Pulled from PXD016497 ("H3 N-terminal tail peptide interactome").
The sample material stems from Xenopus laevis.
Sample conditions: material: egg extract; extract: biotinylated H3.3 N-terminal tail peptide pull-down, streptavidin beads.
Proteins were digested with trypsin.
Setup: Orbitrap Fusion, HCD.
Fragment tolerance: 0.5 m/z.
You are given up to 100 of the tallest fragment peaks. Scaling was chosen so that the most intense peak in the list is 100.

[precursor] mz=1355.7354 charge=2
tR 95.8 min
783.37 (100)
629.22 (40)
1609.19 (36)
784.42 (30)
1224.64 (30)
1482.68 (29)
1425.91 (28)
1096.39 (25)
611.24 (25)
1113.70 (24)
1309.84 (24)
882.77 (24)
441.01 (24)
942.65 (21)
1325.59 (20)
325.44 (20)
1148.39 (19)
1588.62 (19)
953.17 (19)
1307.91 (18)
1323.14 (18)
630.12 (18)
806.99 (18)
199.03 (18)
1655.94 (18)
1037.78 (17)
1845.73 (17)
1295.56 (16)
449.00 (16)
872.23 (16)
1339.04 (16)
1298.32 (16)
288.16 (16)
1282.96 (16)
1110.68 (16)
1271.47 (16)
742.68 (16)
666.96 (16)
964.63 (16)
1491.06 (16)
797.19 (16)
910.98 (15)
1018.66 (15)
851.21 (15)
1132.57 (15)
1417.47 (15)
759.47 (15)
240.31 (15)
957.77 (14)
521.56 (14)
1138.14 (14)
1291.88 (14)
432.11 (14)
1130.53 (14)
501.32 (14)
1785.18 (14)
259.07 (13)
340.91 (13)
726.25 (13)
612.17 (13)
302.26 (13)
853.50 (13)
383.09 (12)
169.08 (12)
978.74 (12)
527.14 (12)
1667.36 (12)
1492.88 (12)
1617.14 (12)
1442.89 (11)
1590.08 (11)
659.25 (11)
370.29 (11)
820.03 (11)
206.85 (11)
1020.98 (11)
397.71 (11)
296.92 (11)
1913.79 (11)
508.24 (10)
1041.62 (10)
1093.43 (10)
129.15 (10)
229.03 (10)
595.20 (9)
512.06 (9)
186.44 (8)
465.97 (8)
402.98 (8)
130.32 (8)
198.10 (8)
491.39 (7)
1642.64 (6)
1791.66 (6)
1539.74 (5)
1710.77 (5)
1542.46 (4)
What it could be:
1. QTASQIPAASLTESTLQTVPQVVNVK, fairly confident
Elemental formula: C117H200N32O41 | Mass error: +0.5 ppm | Share of listed intensity explained: 22% | Measured neutral mass: 2709.456 Da | Order taken from the database: T2-I6, A9-L11, T12-S14, L16-V19, P20-K26
Interpreted peaks:
y2-NH3	229.03
b6-H2O	611.24
b6	629.22
b6 isotope	630.12
b7	726.25
y7	783.37
y7 isotope	784.42
b8	797.19
y20++	1041.62
y11	1224.64
y25++	1291.88
y12	1325.59
y15	1642.64
b17-NH3	1710.77